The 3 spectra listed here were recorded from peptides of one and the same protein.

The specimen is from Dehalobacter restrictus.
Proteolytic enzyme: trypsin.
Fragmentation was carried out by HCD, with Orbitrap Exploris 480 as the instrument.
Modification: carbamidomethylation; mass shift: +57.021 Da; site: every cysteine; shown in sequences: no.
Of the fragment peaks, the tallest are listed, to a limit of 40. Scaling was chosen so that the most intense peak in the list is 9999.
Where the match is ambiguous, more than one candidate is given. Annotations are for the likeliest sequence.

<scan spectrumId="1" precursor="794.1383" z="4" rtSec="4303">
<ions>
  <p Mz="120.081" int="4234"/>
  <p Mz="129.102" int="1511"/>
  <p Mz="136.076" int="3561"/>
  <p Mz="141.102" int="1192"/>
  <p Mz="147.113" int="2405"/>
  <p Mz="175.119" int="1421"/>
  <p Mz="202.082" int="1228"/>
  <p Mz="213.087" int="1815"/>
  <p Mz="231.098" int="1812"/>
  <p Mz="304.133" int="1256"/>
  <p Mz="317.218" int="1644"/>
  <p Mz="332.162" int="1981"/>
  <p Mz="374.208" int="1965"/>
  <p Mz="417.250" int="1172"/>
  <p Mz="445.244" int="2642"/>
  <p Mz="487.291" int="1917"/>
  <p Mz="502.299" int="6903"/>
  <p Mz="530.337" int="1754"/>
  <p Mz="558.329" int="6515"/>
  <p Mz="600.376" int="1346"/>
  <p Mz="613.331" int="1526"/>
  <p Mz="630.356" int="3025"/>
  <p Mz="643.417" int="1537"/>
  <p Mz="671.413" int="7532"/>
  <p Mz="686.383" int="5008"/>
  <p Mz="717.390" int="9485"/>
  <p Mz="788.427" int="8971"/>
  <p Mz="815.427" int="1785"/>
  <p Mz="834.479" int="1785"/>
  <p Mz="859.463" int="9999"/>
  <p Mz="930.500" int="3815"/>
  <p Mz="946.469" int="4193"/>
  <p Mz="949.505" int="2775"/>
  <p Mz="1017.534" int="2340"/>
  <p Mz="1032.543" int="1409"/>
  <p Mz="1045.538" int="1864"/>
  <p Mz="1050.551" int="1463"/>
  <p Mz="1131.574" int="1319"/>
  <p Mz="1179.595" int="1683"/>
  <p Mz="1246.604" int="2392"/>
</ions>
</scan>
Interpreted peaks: 147.113: y1, 317.218: y3, 502.299: y6, 630.356: y7, 717.390: y8, 788.427: y9, 859.463: y10, 930.500: y11, 1017.534: y12, 1131.574: y13, 1246.604: y14, 332.162: b3, 445.244: b4, 558.329: b5, 671.413: b6, 834.479: b7, 949.505: b8, 1050.551: b9, 1179.595: b10, 129.102: y1-H2O, 613.331: y7-NH3, 1032.543: b9-H2O, 141.102: a2, 417.250: a4, 530.337: a5, 643.417: a6, 202.082: internal SN, 213.087: internal TE-H2O, 231.098: internal TE, 374.208: internal PYL, 487.291: internal PYLL, 600.376: internal PYLLI, 120.081: imm(F), 136.076: imm(Y)
Candidate peptides:
#1 APYLLIYDTETEGSNFLDNSAAASQGGAGIK [98%]

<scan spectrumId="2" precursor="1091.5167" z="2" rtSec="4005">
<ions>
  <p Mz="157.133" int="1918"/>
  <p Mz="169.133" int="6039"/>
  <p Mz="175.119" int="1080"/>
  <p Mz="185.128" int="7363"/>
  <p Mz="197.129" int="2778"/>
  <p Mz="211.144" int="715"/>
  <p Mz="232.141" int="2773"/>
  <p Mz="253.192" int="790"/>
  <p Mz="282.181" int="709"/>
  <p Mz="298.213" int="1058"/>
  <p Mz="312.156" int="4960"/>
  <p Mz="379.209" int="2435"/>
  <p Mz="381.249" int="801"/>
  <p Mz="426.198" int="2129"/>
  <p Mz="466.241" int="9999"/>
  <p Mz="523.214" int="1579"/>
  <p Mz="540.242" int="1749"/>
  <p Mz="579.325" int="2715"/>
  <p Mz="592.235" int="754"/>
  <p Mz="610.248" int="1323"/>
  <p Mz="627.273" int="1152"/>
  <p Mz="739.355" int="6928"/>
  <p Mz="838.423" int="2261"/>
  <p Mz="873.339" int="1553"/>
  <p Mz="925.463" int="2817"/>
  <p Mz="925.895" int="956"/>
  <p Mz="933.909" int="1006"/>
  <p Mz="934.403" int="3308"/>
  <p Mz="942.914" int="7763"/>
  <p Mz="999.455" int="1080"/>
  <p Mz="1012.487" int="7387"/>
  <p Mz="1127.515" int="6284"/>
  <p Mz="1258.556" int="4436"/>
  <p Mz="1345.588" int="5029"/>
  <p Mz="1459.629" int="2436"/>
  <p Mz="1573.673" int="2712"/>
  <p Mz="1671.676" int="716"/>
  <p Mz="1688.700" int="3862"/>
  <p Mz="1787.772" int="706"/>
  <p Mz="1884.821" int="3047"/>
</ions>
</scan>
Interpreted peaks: 175.119: y1, 232.141: y2, 379.209: y3, 466.241: y4, 579.325: y5, 739.355: y6, 838.423: y7, 925.463: y8, 1012.487: y9, 1127.515: y10, 1258.556: y11, 1345.588: y12, 1459.629: y13, 1573.673: y14, 1688.700: y15, 1787.772: y16, 1884.821: y17, 942.914: y17 2+, 999.455: y18 2+, 185.128: b2, 298.213: b3, 1671.676: y15-NH3, 933.909: y17-H2O 2+, 934.403: y17-NH3 2+, 157.133: a2, 169.133: internal PV-CO, 197.129: internal PV, 211.144: internal IP, 282.181: internal AIP, 312.156: internal PVD, 381.249: internal AIPV, 426.198: internal PVDN, 540.242: internal PVDNN, 627.273: internal PVDNNS
Candidate peptides:
#1 IAIPVDNNSMDSSVCISFGR [99%]

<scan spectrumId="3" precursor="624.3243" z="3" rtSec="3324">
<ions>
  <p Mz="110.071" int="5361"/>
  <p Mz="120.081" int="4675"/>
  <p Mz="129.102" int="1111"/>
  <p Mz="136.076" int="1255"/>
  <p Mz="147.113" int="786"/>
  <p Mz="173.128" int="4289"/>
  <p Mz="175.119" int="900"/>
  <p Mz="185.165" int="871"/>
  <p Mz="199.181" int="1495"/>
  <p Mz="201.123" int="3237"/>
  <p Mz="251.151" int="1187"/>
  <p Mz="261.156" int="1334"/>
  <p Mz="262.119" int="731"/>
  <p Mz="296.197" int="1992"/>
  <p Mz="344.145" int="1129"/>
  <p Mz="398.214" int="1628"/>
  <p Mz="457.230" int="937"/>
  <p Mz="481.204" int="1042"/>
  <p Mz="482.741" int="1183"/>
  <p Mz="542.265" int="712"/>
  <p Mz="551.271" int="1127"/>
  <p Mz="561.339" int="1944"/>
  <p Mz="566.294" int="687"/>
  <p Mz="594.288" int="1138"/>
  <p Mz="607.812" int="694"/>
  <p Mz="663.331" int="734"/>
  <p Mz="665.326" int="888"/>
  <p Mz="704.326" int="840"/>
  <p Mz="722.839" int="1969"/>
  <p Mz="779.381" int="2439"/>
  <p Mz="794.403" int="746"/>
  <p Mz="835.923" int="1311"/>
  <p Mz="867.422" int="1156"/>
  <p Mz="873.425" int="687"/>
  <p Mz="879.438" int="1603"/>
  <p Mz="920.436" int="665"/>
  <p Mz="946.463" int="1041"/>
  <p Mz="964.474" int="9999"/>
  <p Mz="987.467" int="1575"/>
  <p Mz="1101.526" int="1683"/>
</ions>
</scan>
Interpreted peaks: 147.113: y1, 261.156: y3, 398.214: y4, 663.331: y6, 867.422: y8, 964.474: y9, 482.741: y9 2+, 1101.526: y10, 551.271: y10 2+, 607.812: y11 2+, 665.326: y12 2+, 722.839: y13 2+, 779.381: y14 2+, 835.923: y15 2+, 879.438: y16 2+, 201.123: b2, 129.102: y1-H2O, 296.197: b3-H2O, 173.128: a2, 251.151: internal IH, 344.145: internal LDD, 457.230: internal LLDD, 481.204: internal DDIH, 704.326: internal PGFHQH, 110.071: imm(H), 120.081: imm(F)
Candidate peptides:
#1 LSLLDDIHPGFHQHGGK [99%]

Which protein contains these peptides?
Dinitrogenase iron-molybdenum cofactor biosynthesis protein (GQ588_01670, A0A857DFP3).

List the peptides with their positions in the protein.
IAIPVDNNSMDSSVCISFGR (3-22), APYLLIYDTETEGSNFLDNSAAASQGGAGIK (23-53), LSLLDDIHPGFHQHGGK (106-122).

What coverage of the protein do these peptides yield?
68 of the 122 residues, or 56%.